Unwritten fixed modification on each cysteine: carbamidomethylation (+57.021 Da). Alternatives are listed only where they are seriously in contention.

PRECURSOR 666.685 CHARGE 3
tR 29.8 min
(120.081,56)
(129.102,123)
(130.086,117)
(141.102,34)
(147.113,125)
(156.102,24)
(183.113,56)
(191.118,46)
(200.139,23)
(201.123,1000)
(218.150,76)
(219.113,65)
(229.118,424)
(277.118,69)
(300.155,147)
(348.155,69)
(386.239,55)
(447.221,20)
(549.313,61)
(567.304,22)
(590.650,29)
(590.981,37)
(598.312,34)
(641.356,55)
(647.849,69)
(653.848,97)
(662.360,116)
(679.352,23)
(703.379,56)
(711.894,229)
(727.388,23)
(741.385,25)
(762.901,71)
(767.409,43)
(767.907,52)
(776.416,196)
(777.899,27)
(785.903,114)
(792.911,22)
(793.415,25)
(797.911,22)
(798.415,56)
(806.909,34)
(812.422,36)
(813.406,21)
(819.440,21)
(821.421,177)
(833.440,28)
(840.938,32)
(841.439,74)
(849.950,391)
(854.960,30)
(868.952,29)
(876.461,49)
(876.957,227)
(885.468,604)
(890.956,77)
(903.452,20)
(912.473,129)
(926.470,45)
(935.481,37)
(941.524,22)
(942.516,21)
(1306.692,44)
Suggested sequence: DLAFEVPERGSRPASPAAK
Posterior probability: 0.99
Alternatives: n/a
Monoisotopic mass: 1997.0330 Da
Explained intensity: 81%
Measured neutral mass: 1997.033 Da
Order taken from the database: D1-L2, P7-E8, G10-R12, P13-S15, P16-A17
Peak identities:
Imm-F	120.08
y1-H2O	129.10
y1-NH3	130.09
y1	147.11
int. AF-CO	191.12
y2-H2O	200.14
a2	201.12
y2	218.15
int. AF	219.11
b2	229.12
int. FE	277.12
b3	300.16
int. AFE	348.16
y4	386.24
b4	447.22
y11(2+)	549.31
y17(3+)	590.65
y17(3+) iso1	590.98
y7	641.36
y13-NH3(2+)	653.85
y13(2+)	662.36
b12(2+)	679.35
y14-NH3(2+)	703.38
y14(2+)	711.89
y15-H2O(2+)	767.41
y15-NH3(2+)	767.91
y15(2+)	776.42
b15(2+)	806.91
y16-H2O(2+)	840.94
y16-NH3(2+)	841.44
y16(2+)	849.95
y17-H2O(2+)	876.46
y17-NH3(2+)	876.96
y17(2+)	885.47
b17(2+)	890.96
b18(2+)	926.47
y10	941.52
y13-NH3	1306.69

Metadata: The peptide ions were fragmented by HCD. Origin: chemical peptide synthesis.